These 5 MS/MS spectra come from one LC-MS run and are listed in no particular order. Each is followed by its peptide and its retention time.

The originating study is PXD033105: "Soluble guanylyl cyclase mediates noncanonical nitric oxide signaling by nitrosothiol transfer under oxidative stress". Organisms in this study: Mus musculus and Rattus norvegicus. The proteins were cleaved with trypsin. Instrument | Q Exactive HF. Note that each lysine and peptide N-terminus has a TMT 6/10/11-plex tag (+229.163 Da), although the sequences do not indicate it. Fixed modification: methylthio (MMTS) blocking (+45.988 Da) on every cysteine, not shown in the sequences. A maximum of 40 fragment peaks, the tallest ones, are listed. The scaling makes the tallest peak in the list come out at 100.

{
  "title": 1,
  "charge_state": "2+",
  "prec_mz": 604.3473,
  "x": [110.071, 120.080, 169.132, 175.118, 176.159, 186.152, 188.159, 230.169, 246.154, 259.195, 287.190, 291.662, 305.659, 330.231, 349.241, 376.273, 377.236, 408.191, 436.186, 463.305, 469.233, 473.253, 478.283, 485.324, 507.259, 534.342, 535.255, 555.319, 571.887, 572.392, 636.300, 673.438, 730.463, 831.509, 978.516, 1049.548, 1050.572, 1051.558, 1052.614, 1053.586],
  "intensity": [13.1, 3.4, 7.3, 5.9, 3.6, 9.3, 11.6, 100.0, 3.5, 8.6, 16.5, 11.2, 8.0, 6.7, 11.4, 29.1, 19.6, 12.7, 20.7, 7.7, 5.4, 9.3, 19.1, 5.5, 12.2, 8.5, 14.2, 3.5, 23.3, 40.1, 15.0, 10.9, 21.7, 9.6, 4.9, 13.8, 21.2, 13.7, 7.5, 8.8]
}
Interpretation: GCVTPVK
Confidence: 99%
Annotated peaks:
| m/z | ion |
|---|---|
| 230.169 | cleaved tag |
| 259.195 | a1 |
| 287.190 | b1 |
| 376.273 | y1 |
| 408.191 | a2 |
| 436.186 | b2 |
| 507.259 | a3 |
| 535.255 | b3 |
| 572.392 | y3 |
| 636.300 | b4 |
| 673.438 | y4 |
Retention time: 110.3 min

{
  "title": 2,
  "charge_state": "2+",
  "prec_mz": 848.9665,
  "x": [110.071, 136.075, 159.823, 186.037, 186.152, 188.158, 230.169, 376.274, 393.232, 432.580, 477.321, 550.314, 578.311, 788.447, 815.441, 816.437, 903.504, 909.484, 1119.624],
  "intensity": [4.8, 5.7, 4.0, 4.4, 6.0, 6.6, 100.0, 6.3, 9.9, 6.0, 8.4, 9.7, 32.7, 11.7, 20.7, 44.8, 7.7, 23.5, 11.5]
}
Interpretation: YGQPLPGYDTK
Confidence: 99%
Annotated peaks:
| m/z | ion |
|---|---|
| 136.075 | immonium Y |
| 230.169 | cleaved tag |
| 376.274 | y1 |
| 393.232 | b1 |
| 477.321 | y2 |
| 550.314 | a3 |
| 578.311 | b3 |
| 788.447 | b5 |
| 909.484 | y6 |
| 1119.624 | y8 |
Retention time: 127.8 min

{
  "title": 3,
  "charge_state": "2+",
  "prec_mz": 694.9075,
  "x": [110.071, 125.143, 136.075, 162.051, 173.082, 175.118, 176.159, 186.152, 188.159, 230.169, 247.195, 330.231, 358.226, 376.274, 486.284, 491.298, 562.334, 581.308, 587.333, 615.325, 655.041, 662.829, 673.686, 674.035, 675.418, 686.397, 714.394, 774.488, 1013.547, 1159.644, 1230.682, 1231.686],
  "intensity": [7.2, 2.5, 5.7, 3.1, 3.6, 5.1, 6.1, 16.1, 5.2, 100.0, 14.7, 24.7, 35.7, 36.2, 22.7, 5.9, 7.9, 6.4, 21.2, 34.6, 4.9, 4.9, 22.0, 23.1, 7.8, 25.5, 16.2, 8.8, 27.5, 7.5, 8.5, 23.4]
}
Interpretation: QQEVIADK
Confidence: 99%
Annotated peaks:
| m/z | ion |
|---|---|
| 230.169 | cleaved tag |
| 330.231 | a1 |
| 358.226 | b1 |
| 376.274 | y1 |
| 486.284 | b2 |
| 491.298 | y2 |
| 562.334 | y3 |
| 587.333 | a3 |
| 615.325 | b3 |
| 675.418 | y4 |
| 686.397 | p-NH3(2+) |
| 714.394 | b4 |
| 774.488 | y5 |
| 1013.547 | b7 |
Retention time: 89.0 min

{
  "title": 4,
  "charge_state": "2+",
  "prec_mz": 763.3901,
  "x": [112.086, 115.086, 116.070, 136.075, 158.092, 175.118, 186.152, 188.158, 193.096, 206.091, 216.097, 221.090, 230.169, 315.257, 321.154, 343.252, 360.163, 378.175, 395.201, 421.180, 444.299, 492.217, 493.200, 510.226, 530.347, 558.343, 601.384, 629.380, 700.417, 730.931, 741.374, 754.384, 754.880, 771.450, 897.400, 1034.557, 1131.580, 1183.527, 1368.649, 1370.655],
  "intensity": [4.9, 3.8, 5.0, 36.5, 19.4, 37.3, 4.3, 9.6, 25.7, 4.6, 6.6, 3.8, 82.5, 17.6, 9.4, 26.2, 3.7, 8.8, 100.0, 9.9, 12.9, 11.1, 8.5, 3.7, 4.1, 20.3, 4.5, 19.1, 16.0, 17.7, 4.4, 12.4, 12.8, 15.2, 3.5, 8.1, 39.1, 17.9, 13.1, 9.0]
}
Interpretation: LTNAAATSGDGYR
Confidence: 99%
Annotated peaks:
| m/z | ion |
|---|---|
| 112.086 | immonium R-NH3 |
| 136.075 | immonium Y |
| 158.092 | y1-NH3 |
| 175.118 | y1 |
| 193.096 | int. GY-CO |
| 216.097 | int. TN |
| 221.090 | int. GY |
| 230.169 | cleaved tag |
| 315.257 | a1 |
| 321.154 | y2-NH3 |
| 343.252 | b1 |
| 395.201 | y3 |
| 444.299 | b2 |
| 492.217 | y4-H2O |
| 493.200 | y4-NH3 |
| 510.226 | y4 |
| 530.347 | a3 |
| 558.343 | b3 |
| 601.384 | a4 |
| 629.380 | b4 |
| 700.417 | b5 |
| 754.384 | p-H2O(2+) |
| 754.880 | p-NH3(2+) |
| 771.450 | b6 |
| 897.400 | y9 |
| 1131.580 | b10 |
| 1183.527 | y12 |
Retention time: 91.8 min

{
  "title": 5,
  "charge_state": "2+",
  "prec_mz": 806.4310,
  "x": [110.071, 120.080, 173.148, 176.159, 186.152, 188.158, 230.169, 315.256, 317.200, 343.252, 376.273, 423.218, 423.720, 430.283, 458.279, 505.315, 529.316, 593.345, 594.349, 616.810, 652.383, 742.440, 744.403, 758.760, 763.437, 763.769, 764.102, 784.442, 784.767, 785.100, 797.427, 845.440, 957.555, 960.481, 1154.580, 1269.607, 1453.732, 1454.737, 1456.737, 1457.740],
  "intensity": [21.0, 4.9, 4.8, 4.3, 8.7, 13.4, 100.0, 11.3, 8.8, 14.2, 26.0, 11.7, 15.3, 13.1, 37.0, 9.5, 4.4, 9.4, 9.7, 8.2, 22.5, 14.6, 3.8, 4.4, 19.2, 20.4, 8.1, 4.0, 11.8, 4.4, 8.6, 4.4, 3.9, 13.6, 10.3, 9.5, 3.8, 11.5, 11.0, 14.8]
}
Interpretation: IDASQTDFEK
Confidence: 99%
Annotated peaks:
| m/z | ion |
|---|---|
| 120.080 | immonium F |
| 230.169 | cleaved tag |
| 315.256 | a1 |
| 343.252 | b1 |
| 376.273 | y1 |
| 430.283 | a2 |
| 458.279 | b2 |
| 505.315 | y2 |
| 529.316 | b3 |
| 652.383 | y3 |
| 744.403 | b5 |
| 797.427 | p-H2O(2+) |
| 960.481 | b7 |
| 1154.580 | y8 |
| 1269.607 | y9 |
Retention time: 126.9 min